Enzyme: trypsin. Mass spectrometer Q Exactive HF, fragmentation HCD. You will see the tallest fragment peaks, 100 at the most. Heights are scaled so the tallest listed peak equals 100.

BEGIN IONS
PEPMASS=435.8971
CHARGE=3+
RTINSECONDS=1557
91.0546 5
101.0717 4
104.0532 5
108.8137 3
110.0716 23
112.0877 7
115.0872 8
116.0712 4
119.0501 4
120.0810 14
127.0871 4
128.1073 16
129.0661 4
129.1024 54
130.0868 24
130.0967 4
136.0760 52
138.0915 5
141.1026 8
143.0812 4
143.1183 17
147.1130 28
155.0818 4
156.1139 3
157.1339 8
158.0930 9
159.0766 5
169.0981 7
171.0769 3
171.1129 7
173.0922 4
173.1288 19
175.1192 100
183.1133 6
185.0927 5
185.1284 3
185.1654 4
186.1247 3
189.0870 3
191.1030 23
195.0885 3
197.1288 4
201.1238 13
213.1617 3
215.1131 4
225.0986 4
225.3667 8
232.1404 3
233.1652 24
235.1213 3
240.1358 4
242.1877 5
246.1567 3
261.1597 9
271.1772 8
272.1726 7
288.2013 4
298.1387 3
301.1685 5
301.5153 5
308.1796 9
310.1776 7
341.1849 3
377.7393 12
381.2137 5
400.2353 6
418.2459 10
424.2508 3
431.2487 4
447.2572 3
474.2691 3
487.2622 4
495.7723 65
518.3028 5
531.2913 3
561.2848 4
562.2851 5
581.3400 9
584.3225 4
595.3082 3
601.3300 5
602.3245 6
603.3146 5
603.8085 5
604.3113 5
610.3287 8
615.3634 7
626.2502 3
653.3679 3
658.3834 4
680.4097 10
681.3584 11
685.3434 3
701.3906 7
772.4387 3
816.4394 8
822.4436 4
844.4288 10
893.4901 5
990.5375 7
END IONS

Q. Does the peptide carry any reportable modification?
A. Modifications to report: none.

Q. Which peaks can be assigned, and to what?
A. 495.7723 y9++, 129.1024 y1-H2O+, 136.0760 imm(Y), 147.1130 y1+, 130.0868 y1-NH3+, 173.1288 a2+, 201.1238 b2+, 610.3287 int. PAGRVE, 310.1776 y2+, 112.0877 imm(R-NH3), 990.5375 y9+, 183.1133 b2-H2O+, 604.3113 y11++ M+1, 603.8085 y11++, 893.4901 y8+, 381.2137 y3+, 822.4436 y7+, 487.2622 y9-NH3++, 298.1387 b3-H2O+

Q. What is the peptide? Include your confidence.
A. VTDPAGRVEAYK (fairly confident, 90%)

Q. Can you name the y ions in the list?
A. y1, y2, y3, y7, y8, y9 and y11.

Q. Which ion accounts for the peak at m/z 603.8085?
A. Identity of m/z 603.8085: y11++ - the last 11 residues (TDPAGRVEAYK), charge 2+.

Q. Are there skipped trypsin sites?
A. It contains 1, located after R7.

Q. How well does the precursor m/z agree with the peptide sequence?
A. Using the theoretical m/z of 435.8981, one obtains an error of -2.3 ppm.